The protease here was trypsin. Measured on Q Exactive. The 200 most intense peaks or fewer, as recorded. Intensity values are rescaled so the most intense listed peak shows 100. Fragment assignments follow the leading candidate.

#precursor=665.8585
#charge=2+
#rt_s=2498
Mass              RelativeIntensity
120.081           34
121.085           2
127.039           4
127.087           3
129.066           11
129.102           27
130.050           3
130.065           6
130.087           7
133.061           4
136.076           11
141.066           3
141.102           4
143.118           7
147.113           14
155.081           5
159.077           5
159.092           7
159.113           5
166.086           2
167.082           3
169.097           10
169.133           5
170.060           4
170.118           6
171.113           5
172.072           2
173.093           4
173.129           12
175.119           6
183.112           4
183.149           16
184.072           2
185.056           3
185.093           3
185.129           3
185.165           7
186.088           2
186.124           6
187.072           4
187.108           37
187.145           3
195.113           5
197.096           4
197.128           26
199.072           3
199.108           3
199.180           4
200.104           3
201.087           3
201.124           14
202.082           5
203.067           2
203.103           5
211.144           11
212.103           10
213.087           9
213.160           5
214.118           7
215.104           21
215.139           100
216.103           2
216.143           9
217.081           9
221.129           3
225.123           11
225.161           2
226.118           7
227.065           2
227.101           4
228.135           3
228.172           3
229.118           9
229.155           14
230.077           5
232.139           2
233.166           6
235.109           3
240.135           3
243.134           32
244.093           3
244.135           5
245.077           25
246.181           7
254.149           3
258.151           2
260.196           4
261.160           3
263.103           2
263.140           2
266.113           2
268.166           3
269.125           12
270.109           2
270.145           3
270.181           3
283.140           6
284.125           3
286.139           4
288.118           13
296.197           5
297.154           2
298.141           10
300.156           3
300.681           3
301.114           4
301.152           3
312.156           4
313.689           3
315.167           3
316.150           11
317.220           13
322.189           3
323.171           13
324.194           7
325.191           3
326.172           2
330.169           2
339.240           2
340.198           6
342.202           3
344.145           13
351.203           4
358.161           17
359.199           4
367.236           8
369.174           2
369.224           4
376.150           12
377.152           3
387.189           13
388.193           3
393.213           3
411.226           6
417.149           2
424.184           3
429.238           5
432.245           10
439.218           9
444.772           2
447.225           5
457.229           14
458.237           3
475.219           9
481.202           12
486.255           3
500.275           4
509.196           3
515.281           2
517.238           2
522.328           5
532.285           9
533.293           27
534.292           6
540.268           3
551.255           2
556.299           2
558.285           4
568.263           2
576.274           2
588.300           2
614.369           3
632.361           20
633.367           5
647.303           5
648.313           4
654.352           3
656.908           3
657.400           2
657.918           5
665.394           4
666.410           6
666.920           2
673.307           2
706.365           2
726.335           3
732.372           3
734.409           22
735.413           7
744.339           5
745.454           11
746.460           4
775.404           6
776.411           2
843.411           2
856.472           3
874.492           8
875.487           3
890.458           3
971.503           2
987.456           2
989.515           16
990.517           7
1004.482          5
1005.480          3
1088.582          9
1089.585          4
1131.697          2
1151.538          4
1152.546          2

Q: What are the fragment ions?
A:
y(1)-H2O 129.102
y(1)-NH3 130.087
y(1) 147.113
a(2) 215.139
a(2) isotope 216.143
b(2)-H2O 225.123
y(2)-H2O 228.172
y(2)-NH3 229.155
b(2) 243.134
b(2) isotope 244.135
y(2) 246.181
internal TDA-H2O 270.109
internal DAV 286.139
internal TDA 288.118
internal VTD-H2O 298.141
internal VTD 316.150
y(3) 317.220
b(3)-H2O 324.194
b(3) 342.202
internal VDE 344.145
internal DEL 358.161
internal VTDA 387.189
internal VTDA isotope 388.193
y(8)-NH3++ 429.238
y(4) 432.245
b(4)-H2O 439.218
b(4) 457.229
y(9)-H2O++ 486.255
y(5)-H2O 515.281
y(5) 533.293
y(5) isotope 534.292
b(5)-H2O 568.263
y(6) 632.361
y(6) isotope 633.367
y(8)-H2O 856.472
y(8) 874.492
y(9)-H2O 971.503
y(9) 989.515
y(9) isotope 990.517
y(10) 1088.582
y(10) isotope 1089.585

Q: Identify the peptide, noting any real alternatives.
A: EIVDELVTDAVK
Confidence: confident, 99%